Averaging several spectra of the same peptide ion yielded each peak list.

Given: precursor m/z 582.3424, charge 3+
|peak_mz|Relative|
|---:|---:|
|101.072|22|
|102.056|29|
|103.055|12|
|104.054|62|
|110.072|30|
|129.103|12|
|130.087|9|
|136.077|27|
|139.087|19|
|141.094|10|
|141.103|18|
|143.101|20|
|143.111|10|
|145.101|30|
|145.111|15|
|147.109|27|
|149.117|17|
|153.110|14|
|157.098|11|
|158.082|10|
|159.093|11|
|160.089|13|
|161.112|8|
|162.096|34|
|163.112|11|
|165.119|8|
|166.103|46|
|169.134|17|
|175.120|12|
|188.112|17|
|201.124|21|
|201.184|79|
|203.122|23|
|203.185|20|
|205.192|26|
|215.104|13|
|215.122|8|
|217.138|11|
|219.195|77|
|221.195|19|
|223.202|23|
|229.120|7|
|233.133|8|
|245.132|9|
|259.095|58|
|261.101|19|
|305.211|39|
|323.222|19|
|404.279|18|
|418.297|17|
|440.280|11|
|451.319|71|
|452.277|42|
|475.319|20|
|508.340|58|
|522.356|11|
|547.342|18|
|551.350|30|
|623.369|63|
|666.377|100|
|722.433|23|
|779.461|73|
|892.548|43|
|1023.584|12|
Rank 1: [+304.2054]-FVN[+0.9840]ILMVDGK[+304.2054] - very high
Calculated mass: 1744.0055 Da
Explained intensity: 37%
Order not shown by the fragments: none
Ions assigned:
b3	666.377
b4	779.461
y1	451.319
y3	623.369
immonium M	104.054
y2	508.340
b5	892.548
b1	452.277
cleaved tag	305.211
b2	551.350
y4	722.433
b6	1023.584

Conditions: Organism: Escherichia coli. Fragmented by HCD.